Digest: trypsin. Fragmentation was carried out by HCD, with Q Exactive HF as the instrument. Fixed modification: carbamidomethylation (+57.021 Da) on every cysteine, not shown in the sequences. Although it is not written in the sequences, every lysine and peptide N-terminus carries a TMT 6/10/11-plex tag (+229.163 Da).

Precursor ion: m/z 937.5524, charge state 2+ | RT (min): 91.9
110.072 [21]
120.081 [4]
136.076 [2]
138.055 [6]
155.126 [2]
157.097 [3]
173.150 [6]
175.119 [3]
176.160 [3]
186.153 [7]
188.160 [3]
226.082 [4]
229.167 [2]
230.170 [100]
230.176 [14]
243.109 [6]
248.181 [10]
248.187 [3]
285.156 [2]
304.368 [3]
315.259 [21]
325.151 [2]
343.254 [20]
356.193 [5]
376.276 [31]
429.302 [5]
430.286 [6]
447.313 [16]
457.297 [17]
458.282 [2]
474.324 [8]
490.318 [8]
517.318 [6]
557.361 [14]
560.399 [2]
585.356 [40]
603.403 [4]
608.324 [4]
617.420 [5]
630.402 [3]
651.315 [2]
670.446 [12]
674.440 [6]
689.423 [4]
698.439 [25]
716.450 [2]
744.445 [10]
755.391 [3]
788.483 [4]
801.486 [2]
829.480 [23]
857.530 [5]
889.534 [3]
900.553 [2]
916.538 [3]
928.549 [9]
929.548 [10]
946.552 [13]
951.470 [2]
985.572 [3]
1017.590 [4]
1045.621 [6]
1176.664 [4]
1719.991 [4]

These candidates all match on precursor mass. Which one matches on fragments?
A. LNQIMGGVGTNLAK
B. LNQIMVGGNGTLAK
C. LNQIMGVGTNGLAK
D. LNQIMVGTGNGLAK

LNQIMVGTGNGLAK, listed as D.

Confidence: near certain
Marked peaks:
- 157.097: internal VG
- 230.170: cleaved tag
- 243.109: internal NQ
- 285.156: internal NGL
- 315.259: a1
- 343.254: b1
- 356.193: internal NQI
- 376.276: y1
- 429.302: a2
- 430.286: y2-NH3
- 447.313: y2
- 457.297: b2
- 557.361: a3
- 560.399: y3
- 585.356: b3
- 617.420: y4
- 670.446: a4
- 698.439: b4
- 788.483: y6
- 801.486: a5
- 829.480: b5
- 889.534: y7
- 900.553: a6
- 928.549: b6
- 929.548: b6 13C
- 946.552: y8
- 985.572: b7
- 1045.621: y9
- 1176.664: y10